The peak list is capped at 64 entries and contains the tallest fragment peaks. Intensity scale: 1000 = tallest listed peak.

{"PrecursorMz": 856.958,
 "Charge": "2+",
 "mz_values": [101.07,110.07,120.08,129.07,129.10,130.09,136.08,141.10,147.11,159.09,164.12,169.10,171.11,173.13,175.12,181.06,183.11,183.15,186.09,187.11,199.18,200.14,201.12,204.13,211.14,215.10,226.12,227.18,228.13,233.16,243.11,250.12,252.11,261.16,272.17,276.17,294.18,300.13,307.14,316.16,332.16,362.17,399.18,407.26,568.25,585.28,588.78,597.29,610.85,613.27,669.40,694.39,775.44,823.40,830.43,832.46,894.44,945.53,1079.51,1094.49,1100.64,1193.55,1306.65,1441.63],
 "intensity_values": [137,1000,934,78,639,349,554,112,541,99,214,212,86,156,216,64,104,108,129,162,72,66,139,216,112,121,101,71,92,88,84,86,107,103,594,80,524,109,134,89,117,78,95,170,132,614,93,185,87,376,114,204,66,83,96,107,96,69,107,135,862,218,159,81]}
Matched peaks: 101.07 immonium Q, 110.07 immonium H, 120.08 immonium F, 129.07 internal AG, 129.10 y1-H2O+, 130.09 y1-NH3+, 147.11 y1+, 183.15 internal PL-CO, 186.09 internal GQ, 187.11 a2+, 199.18 internal IL-CO, 200.14 internal NI-CO, 211.14 internal PL, 215.10 b2+, 227.18 internal IL, 228.13 internal NI, 233.16 internal LF-CO, 243.11 internal QN, 252.11 internal NH, 261.16 internal LF, 276.17 y2-H2O+, 294.18 y2+, 300.13 internal GQN, 362.17 b3+, 399.18 internal FNH, 407.26 y3+, 585.28 a5+, 588.78 b11-NH3++, 597.29 b11++, 610.85 y11-NH3++, 613.27 b5+, 823.40 b7+, 894.44 b8+, 1079.51 b10+, 1100.64 y10+, 1193.55 b11+, 1306.65 b12+
Top hit: VDFNHPLAGQNILFK
Estimated probability: 0.99
Molecular formula: C80H121N21O21
Theoretical neutral mass: 1711.9046 Da
Share of listed intensity explained: 68%
Backbone bonds with an ion: 10 of 14
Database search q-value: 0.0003
Residues the ladder does not order: V1-D2, N4-H5, P6-L7, G9-Q10

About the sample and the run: Digested with trypsin. Acquisition was done on Q Exactive. Peaks come from MaxQuant's processed lists, in which most multiply charged fragments are given as 1+.